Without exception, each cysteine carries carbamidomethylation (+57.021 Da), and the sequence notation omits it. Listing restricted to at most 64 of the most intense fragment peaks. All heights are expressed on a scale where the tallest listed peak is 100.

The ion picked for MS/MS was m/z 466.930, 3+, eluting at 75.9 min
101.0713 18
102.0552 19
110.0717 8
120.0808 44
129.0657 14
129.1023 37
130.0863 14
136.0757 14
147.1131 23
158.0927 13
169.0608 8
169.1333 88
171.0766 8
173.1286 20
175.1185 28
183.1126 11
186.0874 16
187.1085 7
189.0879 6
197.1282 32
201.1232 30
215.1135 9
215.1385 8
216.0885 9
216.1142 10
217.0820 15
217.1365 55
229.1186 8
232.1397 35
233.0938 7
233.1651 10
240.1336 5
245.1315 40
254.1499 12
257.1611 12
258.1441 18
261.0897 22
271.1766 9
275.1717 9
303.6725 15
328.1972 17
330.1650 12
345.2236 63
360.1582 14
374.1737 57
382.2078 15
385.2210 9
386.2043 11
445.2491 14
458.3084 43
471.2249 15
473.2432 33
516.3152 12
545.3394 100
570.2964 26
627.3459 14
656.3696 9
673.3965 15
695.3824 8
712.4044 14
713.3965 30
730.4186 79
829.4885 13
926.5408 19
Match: IMEVPVGQSLIGR (99%)
PTMs: none | Formula: C61H107N17O18S | Theoretical neutral mass: 1397.7701 Da | Intensity explained: 73% | From protein: ATP synthase subunit alpha (atpA, P95787) | Protein positions: 94-106 | Species: Streptococcus mutans | Stretches of unproven order: I1-M2
Labelled peaks: Q immonium = 101.07; E immonium = 102.06; y1-NH3 = 158.09; int VP-CO = 169.13; int SL-CO = 173.13; y1 = 175.12; int SL-H2O = 183.11; int GQ = 186.09; int VP = 197.13; int SL = 201.12; y2-NH3 = 215.11; a2 = 217.14; int EV = 229.12; y2 = 232.14; int ME-CO = 233.09; b2 = 245.13; int PVG = 254.15; int ME = 261.09; y3-NH3 = 328.20; y3 = 345.22; int MEV = 360.16; b3 = 374.17; int PVGQ = 382.21; int GQSL = 386.20; a4 = 445.25; y4 = 458.31; b4 = 473.24; y5 = 545.34; b5 = 570.30; y6-NH3 = 656.37; y6 = 673.40; y7-H2O = 712.40; y7-NH3 = 713.40; y7 = 730.42; y8 = 829.49; y9 = 926.54

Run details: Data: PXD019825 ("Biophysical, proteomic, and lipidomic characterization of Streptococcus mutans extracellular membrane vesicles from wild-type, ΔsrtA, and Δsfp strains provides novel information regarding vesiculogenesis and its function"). The sample analysed here came from Streptococcus mutans serotype C. Experimental condition: material: cytoplasmic membrane; medium: Terleckyj defined medium; genotype: wild type. Enzyme used for proteolysis: trypsin. The spectra were recorded on Q Exactive HF.